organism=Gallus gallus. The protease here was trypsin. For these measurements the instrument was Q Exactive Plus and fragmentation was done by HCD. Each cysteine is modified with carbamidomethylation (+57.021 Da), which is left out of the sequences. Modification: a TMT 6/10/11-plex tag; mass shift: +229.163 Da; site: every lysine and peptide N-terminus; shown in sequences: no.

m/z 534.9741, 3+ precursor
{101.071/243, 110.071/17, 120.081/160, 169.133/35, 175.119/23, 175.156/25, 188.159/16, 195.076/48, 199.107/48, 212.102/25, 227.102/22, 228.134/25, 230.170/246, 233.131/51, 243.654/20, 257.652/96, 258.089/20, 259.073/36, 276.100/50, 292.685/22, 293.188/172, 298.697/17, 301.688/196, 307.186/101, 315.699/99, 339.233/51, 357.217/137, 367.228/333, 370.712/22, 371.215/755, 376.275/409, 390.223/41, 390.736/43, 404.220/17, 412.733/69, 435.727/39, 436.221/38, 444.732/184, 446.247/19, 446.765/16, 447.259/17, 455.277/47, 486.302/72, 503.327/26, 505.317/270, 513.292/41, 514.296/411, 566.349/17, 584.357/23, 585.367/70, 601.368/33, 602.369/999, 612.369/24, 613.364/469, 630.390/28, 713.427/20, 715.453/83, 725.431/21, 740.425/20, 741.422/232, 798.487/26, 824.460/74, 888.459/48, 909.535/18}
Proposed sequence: HFVQM[+15.9949]LPEK
Confidence: very high, 99%
Alternative assignments: none
PTMs: oxidation on M5 | Chemical formula: C68[13C]8H121N15[15N]2O18S | Error: -0.0 ppm | Intensity explained: 82% | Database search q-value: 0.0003 | Protein: Destrin, actin depolymerizing factor (DSTN, A0A8V0Z8Y2) | Species: Gallus gallus | Observed mass: 1601.900 Da
Matched peaks: 101.071 = imm(Q), 110.071 = imm(H), 120.081 = imm(F), 199.107 = internal-PE-CO, 227.102 = internal-PE, 228.134 = internal-VQ, 230.170 = whole tag, 257.652 = b2++, 276.100 = internal-QM[+15.9949], 292.685 = y3-H2O++, 301.688 = y3++, 307.186 = b3++, 339.233 = a1+, 367.228 = b1+, 371.215 = b4++, 376.275 = y1+, 435.727 = b5-H2O++, 436.221 = b5-NH3++, 444.732 = b5++, 486.302 = a2+, 505.317 = y2+, 514.296 = b2+, 584.357 = y3-H2O+, 585.367 = a3+, 602.369 = y3+, 613.364 = b3+, 713.427 = a4+, 715.453 = y4+, 741.422 = b4+, 798.487 = y5-CH4SO+, 824.460 = b5-CH4SO+, 888.459 = b5+